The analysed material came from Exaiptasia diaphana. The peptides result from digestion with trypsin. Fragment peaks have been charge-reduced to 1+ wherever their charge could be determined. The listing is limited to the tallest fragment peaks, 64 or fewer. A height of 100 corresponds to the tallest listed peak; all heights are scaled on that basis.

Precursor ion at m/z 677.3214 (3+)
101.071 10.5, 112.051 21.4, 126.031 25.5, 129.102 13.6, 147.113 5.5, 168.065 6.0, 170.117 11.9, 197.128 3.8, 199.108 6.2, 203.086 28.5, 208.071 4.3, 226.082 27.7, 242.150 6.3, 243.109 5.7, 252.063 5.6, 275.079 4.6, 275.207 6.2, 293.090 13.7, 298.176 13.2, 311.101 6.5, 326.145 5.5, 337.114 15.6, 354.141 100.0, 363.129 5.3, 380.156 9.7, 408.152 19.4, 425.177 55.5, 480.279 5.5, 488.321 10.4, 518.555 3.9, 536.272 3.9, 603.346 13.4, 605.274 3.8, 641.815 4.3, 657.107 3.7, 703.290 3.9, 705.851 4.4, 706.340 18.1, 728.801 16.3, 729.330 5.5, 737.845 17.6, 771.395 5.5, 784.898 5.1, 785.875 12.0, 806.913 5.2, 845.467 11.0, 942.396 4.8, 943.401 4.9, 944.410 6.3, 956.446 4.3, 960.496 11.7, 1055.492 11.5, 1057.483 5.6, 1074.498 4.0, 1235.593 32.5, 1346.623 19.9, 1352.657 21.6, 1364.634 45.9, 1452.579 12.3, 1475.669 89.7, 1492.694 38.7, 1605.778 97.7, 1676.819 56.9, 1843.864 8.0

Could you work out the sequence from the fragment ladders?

The uncharged mass of the precursor at m/z 677.3214 (3+) is 2028.942 Da.

y series from the C-terminal end, starting value H2O + H+ (19.018):
y1 147.113: +128.095 = K
y2 275.207: +128.094 = K
y4 488.321: +213.114 = perhaps G + R, or N + V (order unknown)
y5 603.346: +115.025 = D
y7 845.467: +242.121 = perhaps E + L/I, or K + N, or N + Q (order unknown)
y8 960.496: +115.029 = D
y10 1235.593: +275.097 = perhaps M(+15.99) + Q (order unknown)
y11 1364.634: +129.041 = E
y12 1492.694: +128.060 = Q
y13 1605.778: +113.084 = L/I
y14 1676.819: +71.041 = A
Delta (MH+ - last y): 353.13 = an unresolved gap

The b-ion series, read from the N-terminus, with a start of 1.007 (one proton):
b? 226.082: +225.075 = an unresolved gap
b? 354.141: +128.059 = Q
b? 425.177: +71.036 = A
b? 942.396: +517.219 = an unresolved gap

Given the precursor mass, the b ion at 942.396 and the y ion at 1235.593 break bonds that are 147.03 apart: M(+15.99)
Given the precursor mass, the b ion at 942.396 and the y ion at 960.496 break bonds that are 128.06 apart: Q

Partial sequence: [gap 225.075]QALQEM(ox)QD[gap 242.121]D[gap 213.114]KK. Read L as L or I.

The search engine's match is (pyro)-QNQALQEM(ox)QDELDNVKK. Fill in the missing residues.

(pyro)-QN accounts for the 225.075 gap (calc. 225.075).
EL accounts for the 242.121 gap (calc. 242.127).
NV accounts for the 213.114 gap (calc. 213.111).
Whole peptide: calculated 2028.942 Da, measured 2028.942.

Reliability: 0.99
Peak assignments: y1 +K (147.11), y2 +K (275.21), y4 +NV (488.32), y5 +D (603.35), y7 +EL (845.47), y8 +D (960.50), y10 +M(ox)Q (1235.59), y11 +E (1364.63), y12 +Q (1492.69), y13 +L (1605.78), y14 +A (1676.82), b2 +(pyro)-QN (226.08), b3 +Q (354.14), b4 +A (425.18), b8 (942.40), y1-H2O (129.10), y9-NH3++ (536.27), y11-H2O (1346.62), y12-NH3 (1475.67), y12-H2O++ (737.85), b2-H2O (208.07), b3-NH3 (337.11), b4-NH3 (408.15), a3 (326.15), LQ internal (242.15), NQ internal (243.11), immonium Q (101.07), b8 M+1 (943.40)